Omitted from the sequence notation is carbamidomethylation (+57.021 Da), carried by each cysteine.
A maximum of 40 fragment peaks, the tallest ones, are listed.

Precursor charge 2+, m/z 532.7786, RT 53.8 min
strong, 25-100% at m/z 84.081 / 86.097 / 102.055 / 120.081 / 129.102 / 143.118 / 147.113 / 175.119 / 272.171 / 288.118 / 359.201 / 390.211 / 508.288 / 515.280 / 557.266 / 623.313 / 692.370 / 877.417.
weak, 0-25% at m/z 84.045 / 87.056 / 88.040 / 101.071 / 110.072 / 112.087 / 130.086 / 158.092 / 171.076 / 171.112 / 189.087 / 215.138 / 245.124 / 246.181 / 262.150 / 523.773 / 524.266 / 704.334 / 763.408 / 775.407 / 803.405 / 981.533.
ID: GLDRDFVSR
Conf.: almost certain
PTMs: none | Chemical formula: C45H73N15O15 | Explained intensity: 55% | Bonds covered: 7 of 8 | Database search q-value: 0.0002 | Protein: Tight junction protein 2 (Tjp2, Q9Z0U1) | Protein's organism: Mus musculus
Peak assignments: 175.12 = y1 | 262.15 = y2 | 508.29 = y4 | 623.31 = y5 | 390.21 = y6^2 | 171.11 = b2 | 557.27 = b5 | 704.33 = b6 | 803.41 = b7 | 158.09 = y1-NH3 | 245.12 = y2-NH3 | 877.42 = y7-NH3 | 143.12 = a2 | 775.41 = a7 | 523.77 = precursor-H2O^2 | 524.27 = precursor-NH3^2 | 86.10 = immonium L/I | 88.04 = immonium D | 112.09 = immonium R-NH3 | 120.08 = immonium F

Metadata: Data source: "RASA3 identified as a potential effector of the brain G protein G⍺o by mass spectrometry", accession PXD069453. This sample is of Mus musculus origin. The sample: material: whole brain lysate immunoprecipitate; treatment: control IgG IP; extract: gel plug in-gel tryptic digest. Peptides were produced with trypsin as the protease. Measured on Q Exactive Plus (HCD).